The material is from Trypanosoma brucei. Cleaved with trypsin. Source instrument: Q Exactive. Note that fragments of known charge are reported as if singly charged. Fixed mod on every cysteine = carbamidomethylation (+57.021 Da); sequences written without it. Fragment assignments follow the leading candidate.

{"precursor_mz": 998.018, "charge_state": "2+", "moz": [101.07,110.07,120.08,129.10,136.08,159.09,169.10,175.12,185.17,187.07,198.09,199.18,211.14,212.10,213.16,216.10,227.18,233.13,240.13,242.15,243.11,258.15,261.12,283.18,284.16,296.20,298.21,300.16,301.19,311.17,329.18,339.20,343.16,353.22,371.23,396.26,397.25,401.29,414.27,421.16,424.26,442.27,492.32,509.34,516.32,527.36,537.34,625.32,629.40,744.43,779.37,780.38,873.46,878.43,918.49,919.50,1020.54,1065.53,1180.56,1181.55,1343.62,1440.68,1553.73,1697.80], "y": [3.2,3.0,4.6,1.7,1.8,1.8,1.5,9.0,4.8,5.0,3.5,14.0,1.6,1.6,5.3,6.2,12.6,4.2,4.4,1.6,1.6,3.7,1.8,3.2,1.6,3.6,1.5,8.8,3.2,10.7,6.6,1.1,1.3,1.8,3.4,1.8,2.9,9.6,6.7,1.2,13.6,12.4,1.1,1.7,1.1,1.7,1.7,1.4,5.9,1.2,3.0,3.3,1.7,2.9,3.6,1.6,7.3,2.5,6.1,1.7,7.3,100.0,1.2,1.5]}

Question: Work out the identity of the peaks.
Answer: 175.12 = y1 +R | 401.29 = y3 +LL | 516.32 = y4 +D | 629.40 = y5 +I | 744.43 = y6 +D | 873.46 = y7 +E | 1020.54 = y8 +F | 1180.56 = y9 +C | 1343.62 = y10 +Y | 1440.68 = y11 +P | 1697.80 = y14 +GSL | 227.18 = b2 +LI | 298.21 = b3 +A | 442.27 = b5 +GS | 424.26 = b5-H2O | 537.34 = b6-H2O | 199.18 = a2 | 414.27 = a5 | 198.09 = int. AGS-H2O | 211.14 = int. LP | 216.10 = int. AGS | 233.13 = int. PY-CO | 240.13 = int. GSL-H2O | 242.15 = int. IAG | 258.15 = int. GSL | 261.12 = int. PY | 329.18 = int. IAGS | 421.16 = int. PYC | 120.08 = immonium F | 136.08 = immonium Y

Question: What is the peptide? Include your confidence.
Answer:
1) LIAGSLPYCFEDIDLLR: firm

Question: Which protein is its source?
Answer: Uncharacterized protein (Tb09.160.4760, Q38ES9), residues 144 to 160.